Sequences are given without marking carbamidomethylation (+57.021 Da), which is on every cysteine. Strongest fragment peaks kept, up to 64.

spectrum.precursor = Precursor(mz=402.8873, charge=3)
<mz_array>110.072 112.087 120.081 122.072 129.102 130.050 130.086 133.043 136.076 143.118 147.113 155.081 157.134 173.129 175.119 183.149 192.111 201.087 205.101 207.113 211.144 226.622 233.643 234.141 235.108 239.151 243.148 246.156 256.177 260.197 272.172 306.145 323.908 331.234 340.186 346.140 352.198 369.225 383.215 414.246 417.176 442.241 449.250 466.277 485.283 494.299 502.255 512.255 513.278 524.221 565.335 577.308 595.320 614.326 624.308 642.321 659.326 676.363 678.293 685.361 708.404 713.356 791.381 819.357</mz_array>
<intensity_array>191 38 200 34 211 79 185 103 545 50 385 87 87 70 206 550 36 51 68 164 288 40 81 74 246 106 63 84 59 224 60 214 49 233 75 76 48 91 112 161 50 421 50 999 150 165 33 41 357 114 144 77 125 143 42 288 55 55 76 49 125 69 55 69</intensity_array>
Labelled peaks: y(1) +K 147.113, y(2) +I 260.197, y(3) +A 331.234, y(4) +Y 494.299, y(5) +A 565.335, y(7)²⁺ +AE 383.215, b(2) +VR 256.177, b(4) +GE 442.241, b(5) +A 513.278, b(6) +E 642.321, b(7) +A 713.356, y(1)-H2O 129.102, y(1)-NH3 130.086, y(6)-H2O 676.363, b(2)-NH3 239.151, b(2)-NH3²⁺ 120.081, b(6)-H2O 624.308, a(4) 414.246, a(5) 485.283, a(6) 614.326, a(7) 685.361, int. AYA 306.145, R-NH3 immonium 112.087, Y immonium 136.076
Top hit: VRGEAEAYAIK, probability 0.99
PTMs: none
Formula: C53H87N15O17
Calculated monoisotopic mass: 1205.6404 Da
Precursor error: -0.3 ppm
Share of listed intensity explained: 48%
Cleavages seen: 8 of 10
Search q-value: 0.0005
Order taken from the database: V1-R2, G3-E4

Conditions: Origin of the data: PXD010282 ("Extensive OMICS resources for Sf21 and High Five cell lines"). Organisms in this study: Spodoptera frugiperda and Trichoplusia ni. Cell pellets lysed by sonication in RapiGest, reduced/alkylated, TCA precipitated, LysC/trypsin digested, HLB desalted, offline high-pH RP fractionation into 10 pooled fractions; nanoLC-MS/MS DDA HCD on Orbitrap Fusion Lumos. Conditions of this sample: strain: Sf21; material: cells; extract: tryptic peptides, high pH reversed-phase prefractionated; method: MaxQuant Andromeda peak list, HCD FTMS. Enzyme: trypsin. Charge deconvolution was applied to those fragments whose charge was readable.